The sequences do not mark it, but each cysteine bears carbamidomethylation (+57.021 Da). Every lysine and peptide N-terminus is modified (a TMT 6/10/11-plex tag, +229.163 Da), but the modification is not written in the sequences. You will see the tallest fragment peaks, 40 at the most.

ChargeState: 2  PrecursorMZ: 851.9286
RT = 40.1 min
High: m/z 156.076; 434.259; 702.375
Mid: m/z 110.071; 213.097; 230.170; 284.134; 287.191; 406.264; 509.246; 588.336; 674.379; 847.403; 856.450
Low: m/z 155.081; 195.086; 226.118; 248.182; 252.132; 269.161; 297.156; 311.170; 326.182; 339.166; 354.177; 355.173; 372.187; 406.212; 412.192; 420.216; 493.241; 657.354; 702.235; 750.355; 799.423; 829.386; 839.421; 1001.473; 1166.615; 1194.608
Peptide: GFPGNPGPPGSPGAAGH
Match confidence: very high
Other candidates: n/a
Monoisotopic mass: 1701.8426 Da
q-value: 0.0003
Protein: Collagen alpha-1(III) chain (Col3a1, P08121)
Protein's organism: Mus musculus
Precursor neutral mass: 1701.843 Da
Termini: one end was not made by the enzyme
Assigned peaks:
H immonium	110.071
int PG	155.081
y(1)	156.076
y(2)-H2O	195.086
y(2)	213.097
int PGA	226.118
tag ion	230.170
int PGP	252.132
y(3)	284.134
b(1)	287.191
int PGAA	297.156
int PPGS	339.166
int PGAAG	354.177
y(4)	355.173
a(2)	406.264
y(5)	412.192
b(2)	434.259
int PGPPGS	493.241
y(6)	509.246
b(4)	588.336
a(5)	674.379
b(5)	702.375
y(9)	750.355
b(6)	799.423
y(10)-H2O	829.386
b(7)-NH3	839.421
y(10)	847.403
b(7)	856.450
y(12)	1001.473
a(11)	1166.615
b(11)	1194.608

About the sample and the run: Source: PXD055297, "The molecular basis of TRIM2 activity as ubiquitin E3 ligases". The study covers Homo sapiens and Mus musculus. The study identifies ubiquitination substrates of the E3 ligase TRIM2 with ubiquitin-specific proximity labelling and TMT proteomics in transfected HEK293-T cells, maps TMEM106B ubiquitination sites and interactors, and profiles the full proteome of wild type versus TRIM2/TRIM3 double knockout mouse stem cell-derived neurons. Digest: trypsin. Fragmentation: HCD.